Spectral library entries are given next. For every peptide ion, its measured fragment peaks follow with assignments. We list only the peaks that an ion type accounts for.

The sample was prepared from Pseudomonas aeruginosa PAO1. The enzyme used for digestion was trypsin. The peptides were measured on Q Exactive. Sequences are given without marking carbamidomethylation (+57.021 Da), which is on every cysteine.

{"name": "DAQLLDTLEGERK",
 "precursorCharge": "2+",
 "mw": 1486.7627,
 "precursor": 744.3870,
 "mass_to_charge": [159.076,187.071,199.180,200.103,214.155,227.175,242.149,297.118,303.213,315.129,342.201,428.212,489.277,587.323,618.319,642.350,642.847,686.870,731.400,832.451,930.458,947.477,1043.533,1060.559,1155.637,1173.646],
 "rel": [23.4,33.5,13.0,6.3,5.9,3.3,3.3,5.3,9.8,100.0,8.6,34.2,27.6,3.1,18.3,6.8,10.4,3.0,13.5,39.5,6.3,68.8,2.8,67.2,2.8,40.4],
 "ion": ["a2","b2","LL-28 internal","AQ internal","QL-28 internal","LL internal","QL internal","b3-18","y2","b3","LLD internal","b4","y4","y10^2+","y5","y11-18^2+","y11-17^2+","y12^2+","y6","y7","y8-17","y8","y9-17","y9","y10-18","y10"]}
Confidence in the match: firm, 99%

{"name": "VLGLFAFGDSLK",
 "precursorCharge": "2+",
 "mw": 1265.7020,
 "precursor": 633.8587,
 "mass_to_charge": [171.112,173.128,185.165,191.118,201.124,213.159,219.113,260.088,260.197,261.159,270.181,284.196,318.180,320.124,347.228,355.270,383.263,389.218,462.253,519.278,648.342,666.347,737.383,884.452,997.535,1036.535,1054.556,1167.653],
 "rel": [8.4,2.1,100.0,7.1,2.8,46.3,7.2,2.3,3.8,2.4,60.9,9.8,16.9,7.0,23.3,13.1,2.4,10.4,7.0,26.0,2.9,40.2,43.5,53.4,8.2,2.8,72.8,4.2],
 "ion": ["LG internal","SL-28 internal","a2","FA-28 internal","SL internal","b2","FA internal","GDS internal","y2","LF internal","b3","LGL internal","GLF internal","FGD internal","y3","a4","b4","GLFA internal","y4","y5","y6-18","y6","y7","y8","y9","y10-18","y10","y11"]}
Confidence in the match: firm, 99%

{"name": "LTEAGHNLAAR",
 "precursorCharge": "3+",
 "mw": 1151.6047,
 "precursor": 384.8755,
 "mass_to_charge": [175.119,187.143,215.139,317.193,341.191,369.704,405.223,430.274,460.741,544.321,738.401,809.440],
 "rel": [83.1,44.5,23.0,35.6,41.0,27.6,35.6,32.3,32.1,100.0,37.7,40.3],
 "ion": ["y1","a2","b2","y3","y6^2+","y7^2+","y8^2+","y4","y9-18^2+","y5","y7","y8"]}
Confidence in the match: firm, 99%

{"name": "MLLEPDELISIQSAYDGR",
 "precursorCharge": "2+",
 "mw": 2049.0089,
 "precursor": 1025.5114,
 "mass_to_charge": [175.118,213.087,217.136,227.175,232.140,243.133,245.075,245.131,342.130,358.213,455.213,510.229,668.295,796.357,909.444,996.474,1109.555,1222.624,1351.672,1563.761],
 "rel": [5.0,8.1,53.2,4.5,39.3,20.3,4.3,93.6,23.8,27.8,23.5,4.7,7.9,19.0,5.6,57.0,25.5,13.7,7.3,100.0],
 "ion": ["y1","PD internal","a2","LL internal","y2","LE internal","DE internal","b2","EPD internal","b3","LEPD internal","y4","y6","y7","y8","y9","y10","y11","y12","y14"]}
Confidence in the match: firm, 99%

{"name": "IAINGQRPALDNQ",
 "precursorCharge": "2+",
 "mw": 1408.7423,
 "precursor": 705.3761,
 "mass_to_charge": [157.133,169.096,185.128,228.133,230.076,244.092,261.119,282.181,298.212,359.118,397.208,456.229,657.323,753.435,813.423,998.499,1095.521,1112.543,1149.637,1208.606,1225.623,1226.624,1263.668],
 "rel": [56.9,7.7,100.0,11.2,7.9,18.0,23.8,8.3,7.7,5.6,8.6,5.9,16.6,28.8,10.7,44.3,30.2,79.0,36.3,21.5,29.2,34.1,11.6],
 "ion": ["a2","PA internal","b2","IN internal","DN internal","y2-17","y2","PAL internal","b3","y3-17","PALD internal","NGQR internal","y6","b7","y7","y9","y10-17","y10","b11","y11-17","y11","y11 isotope","b12"]}
Confidence in the match: firm, 99%